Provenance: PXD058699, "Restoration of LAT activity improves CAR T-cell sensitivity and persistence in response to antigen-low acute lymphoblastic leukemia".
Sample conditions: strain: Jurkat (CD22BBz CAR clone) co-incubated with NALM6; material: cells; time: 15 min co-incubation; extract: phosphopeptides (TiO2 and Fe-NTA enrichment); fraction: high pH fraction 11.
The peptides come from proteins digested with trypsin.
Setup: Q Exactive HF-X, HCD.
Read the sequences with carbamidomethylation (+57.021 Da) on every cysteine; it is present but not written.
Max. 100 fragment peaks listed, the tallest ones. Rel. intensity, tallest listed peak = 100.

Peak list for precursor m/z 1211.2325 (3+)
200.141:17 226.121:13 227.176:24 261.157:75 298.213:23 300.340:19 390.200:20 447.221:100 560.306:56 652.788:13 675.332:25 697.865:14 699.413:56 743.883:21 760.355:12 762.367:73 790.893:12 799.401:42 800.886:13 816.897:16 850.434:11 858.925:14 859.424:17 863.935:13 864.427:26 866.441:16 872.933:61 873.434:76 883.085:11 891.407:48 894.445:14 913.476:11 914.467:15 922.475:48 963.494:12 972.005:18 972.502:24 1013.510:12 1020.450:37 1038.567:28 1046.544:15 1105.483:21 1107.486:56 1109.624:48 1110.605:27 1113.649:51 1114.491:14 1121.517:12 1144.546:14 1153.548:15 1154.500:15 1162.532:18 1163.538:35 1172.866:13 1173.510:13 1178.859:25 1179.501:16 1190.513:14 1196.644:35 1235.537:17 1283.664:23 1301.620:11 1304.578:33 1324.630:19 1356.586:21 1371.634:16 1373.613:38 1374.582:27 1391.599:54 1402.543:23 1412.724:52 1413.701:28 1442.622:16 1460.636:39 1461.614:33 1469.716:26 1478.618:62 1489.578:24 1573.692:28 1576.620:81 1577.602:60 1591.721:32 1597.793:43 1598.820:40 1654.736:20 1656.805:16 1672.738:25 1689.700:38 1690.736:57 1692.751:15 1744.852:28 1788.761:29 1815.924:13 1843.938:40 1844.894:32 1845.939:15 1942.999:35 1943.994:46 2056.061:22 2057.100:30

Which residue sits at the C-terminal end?
Lysine, K.

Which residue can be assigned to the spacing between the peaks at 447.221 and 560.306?
The residue matching the gap of 113.085 is leucine or isoleucine (L/I), residue mass 113.084.

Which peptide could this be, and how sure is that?
1. LIAASSRPNQASSEGQFVVLSSS(ph)QSEESDLGEGGK | 0.95

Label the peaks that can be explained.
b(2) 227.176
y(3) 261.157
b(3) 298.213
y(4) 390.200
y(5) 447.221
y(6) 560.306
y(13)-H3PO4 2+ 652.788
y(7) 675.332
b(14)-H2O 2+ 697.865
b(7) 699.413
y(8) 762.367
b(16)-NH3 2+ 790.893
b(16) 2+ 799.401
b(17)-H2O 2+ 863.935
b(17)-NH3 2+ 864.427
b(17) 2+ 872.933
b(17) 2+ iso1 873.434
y(9) 891.407
b(18)-H2O 2+ 913.476
b(18) 2+ 922.475
b(19)-NH3 2+ 963.494
b(19) 2+ 972.005
b(19) 2+ iso1 972.502
y(10) 1020.450
b(10) 1038.567
y(11) 1107.486
b(11) 1109.624
b(12) 1196.644
y(12) 1235.537
b(13) 1283.664
y(13)-H3PO4 1304.578
y(14)-H3PO4 1391.599
y(13) 1402.543
b(14) 1412.724
b(15) 1469.716
y(15)-H3PO4 1478.618
y(14) 1489.578
y(15) 1576.620
y(16)-H3PO4 1591.721
b(16) 1597.793
y(16) 1689.700
b(17) 1744.852
y(17) 1788.761
b(18) 1843.938
b(19) 1942.999
b(19) iso1 1943.994
b(20) 2056.061

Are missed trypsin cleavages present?
Missed sites: 0.